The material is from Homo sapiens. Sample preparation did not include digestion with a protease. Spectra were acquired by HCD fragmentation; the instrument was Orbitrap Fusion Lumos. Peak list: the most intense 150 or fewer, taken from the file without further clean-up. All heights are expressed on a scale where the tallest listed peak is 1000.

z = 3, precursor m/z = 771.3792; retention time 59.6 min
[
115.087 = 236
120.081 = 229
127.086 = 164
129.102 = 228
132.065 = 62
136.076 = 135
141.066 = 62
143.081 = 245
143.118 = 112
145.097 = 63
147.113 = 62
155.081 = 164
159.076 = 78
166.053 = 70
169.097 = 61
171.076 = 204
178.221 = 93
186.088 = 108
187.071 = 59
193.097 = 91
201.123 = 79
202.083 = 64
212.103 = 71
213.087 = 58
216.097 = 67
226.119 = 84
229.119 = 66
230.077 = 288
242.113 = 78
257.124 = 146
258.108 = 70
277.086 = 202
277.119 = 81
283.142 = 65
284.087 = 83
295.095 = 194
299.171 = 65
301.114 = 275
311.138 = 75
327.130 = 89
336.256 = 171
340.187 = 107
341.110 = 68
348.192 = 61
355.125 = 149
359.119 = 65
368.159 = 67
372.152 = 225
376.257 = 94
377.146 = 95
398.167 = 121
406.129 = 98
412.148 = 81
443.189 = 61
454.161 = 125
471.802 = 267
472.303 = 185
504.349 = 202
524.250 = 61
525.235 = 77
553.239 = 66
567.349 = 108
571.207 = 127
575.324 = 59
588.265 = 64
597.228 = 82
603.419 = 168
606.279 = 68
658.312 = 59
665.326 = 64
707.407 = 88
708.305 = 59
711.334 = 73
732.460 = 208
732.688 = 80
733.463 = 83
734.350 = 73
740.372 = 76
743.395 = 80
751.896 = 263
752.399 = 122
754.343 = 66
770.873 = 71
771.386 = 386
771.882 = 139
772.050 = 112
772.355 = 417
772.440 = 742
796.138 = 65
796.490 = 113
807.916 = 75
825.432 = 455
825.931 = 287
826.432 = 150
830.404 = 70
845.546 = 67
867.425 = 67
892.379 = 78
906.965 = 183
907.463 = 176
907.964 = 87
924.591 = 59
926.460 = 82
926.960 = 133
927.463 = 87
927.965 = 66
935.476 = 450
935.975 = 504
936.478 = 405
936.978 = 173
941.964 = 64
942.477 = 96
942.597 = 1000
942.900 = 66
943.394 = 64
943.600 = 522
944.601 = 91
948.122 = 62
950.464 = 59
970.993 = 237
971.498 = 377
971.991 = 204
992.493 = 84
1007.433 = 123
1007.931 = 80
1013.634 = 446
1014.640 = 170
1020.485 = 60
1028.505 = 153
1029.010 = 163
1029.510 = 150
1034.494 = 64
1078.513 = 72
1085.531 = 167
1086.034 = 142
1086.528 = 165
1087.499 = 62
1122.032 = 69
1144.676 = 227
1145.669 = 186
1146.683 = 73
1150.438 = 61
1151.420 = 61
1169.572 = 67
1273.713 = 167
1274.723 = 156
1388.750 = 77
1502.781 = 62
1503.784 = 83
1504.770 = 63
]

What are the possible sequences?
AANDAGYFNDEMAPIEVKTKK
Est. probability: 99%

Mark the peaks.
a(2) 115.087 | imm. F 120.081 | y(1)-H2O 129.102 | imm. Y 136.076 | b(2) 143.081 | y(1) 147.113 | internal DA-CO 159.076 | internal AP 169.097 | internal AN 186.088 | internal DA 187.071 | internal EV-CO 201.123 | internal ND-CO 202.083 | internal EV 229.119 | internal ND 230.077 | b(3) 257.124 | internal YF-CO 283.142 | internal AND 301.114 | internal YF 311.138 | internal PIE 340.187 | internal NDE-H2O 341.110 | b(4)-NH3 355.125 | internal NDE 359.119 | internal GYF 368.159 | b(4) 372.152 | y(3) 376.257 | internal FND 377.146 | b(5) 443.189 | y(8) 2+ 471.802 | y(8) 2+ 13C 472.303 | y(4) 504.349 | internal PIEVK 567.349 | y(5) 603.419 | y(6) 732.460 | y(6) 13C 733.463 | y(13) 2+ 751.896 | y(13) 2+ 13C 752.399 | y(14) 2+ 825.432 | y(14) 2+ 13C 825.931 | y(14) 2+ 13C2 826.432 | y(7) 845.546 | y(15) 2+ 906.965 | y(15) 2+ 13C 907.463 | y(15) 2+ 13C2 907.964 | y(8)-H2O 924.591 | y(16)-H2O 2+ 926.460 | y(16)-NH3 2+ 926.960 | y(16)-NH3 2+ 13C 927.463 | y(16)-NH3 2+ 13C2 927.965 | y(16) 2+ 935.476 | y(16) 2+ 13C 935.975 | y(16) 2+ 13C2 936.478 | y(16) 2+ 13C3 936.978 | y(8) 942.597 | y(8) 13C 943.600 | y(8) 13C2 944.601 | y(17) 2+ 970.993 | y(17) 2+ 13C 971.498 | y(17) 2+ 13C2 971.991 | y(9) 1013.634 | y(9) 13C 1014.640 | y(18) 2+ 1028.505 | y(18) 2+ 13C 1029.010 | y(18) 2+ 13C2 1029.510 | y(19) 2+ 1085.531 | y(19) 2+ 13C 1086.034 | y(19) 2+ 13C2 1086.528 | y(10) 1144.676 | y(10) 13C 1145.669 | b(11)-H2O 1150.438 | b(11)-NH3 1151.420 | y(11) 1273.713 | y(11) 13C 1274.723 | y(12) 1388.750 | y(13) 1502.781 | y(13) 13C 1503.784

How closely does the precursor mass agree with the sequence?
The m/z should be 771.3791 in theory, so the error is +0.1 ppm.